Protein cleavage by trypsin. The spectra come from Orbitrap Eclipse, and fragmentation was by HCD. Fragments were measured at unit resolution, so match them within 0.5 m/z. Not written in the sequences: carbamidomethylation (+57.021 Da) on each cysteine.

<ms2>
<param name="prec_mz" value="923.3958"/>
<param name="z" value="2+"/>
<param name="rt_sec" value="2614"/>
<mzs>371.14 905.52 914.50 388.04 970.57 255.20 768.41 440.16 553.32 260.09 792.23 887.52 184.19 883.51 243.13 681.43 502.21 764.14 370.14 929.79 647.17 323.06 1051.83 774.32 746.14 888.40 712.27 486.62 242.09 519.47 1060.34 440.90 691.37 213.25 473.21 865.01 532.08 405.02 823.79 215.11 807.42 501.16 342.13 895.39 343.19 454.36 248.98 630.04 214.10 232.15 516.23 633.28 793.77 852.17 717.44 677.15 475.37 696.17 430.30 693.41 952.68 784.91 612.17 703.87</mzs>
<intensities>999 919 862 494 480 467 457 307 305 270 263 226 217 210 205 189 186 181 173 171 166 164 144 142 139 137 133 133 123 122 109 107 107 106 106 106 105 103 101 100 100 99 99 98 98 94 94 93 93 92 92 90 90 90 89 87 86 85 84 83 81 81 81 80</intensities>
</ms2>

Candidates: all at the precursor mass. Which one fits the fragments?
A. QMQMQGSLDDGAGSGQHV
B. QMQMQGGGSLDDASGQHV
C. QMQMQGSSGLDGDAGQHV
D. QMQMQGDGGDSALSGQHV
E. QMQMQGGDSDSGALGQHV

Result: E, QMQMQGGDSDSGALGQHV.

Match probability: 0.99
Marked peaks: 232.15 = a2 | 242.09 = b2-H2O | 243.13 = b2-NH3 | 255.20 = y2 | 260.09 = b2 | 370.14 = b3-H2O | 371.14 = b3-NH3 | 388.04 = b3 | 440.16 = y4 | 501.16 = b4-H2O | 502.21 = b4-NH3 | 553.32 = y5 | 647.17 = b5 | 681.43 = y7 | 768.41 = y8 | 883.51 = y9 | 914.50 = prec-H2O 2+ | 970.57 = y10 | 1060.34 = b10-H2O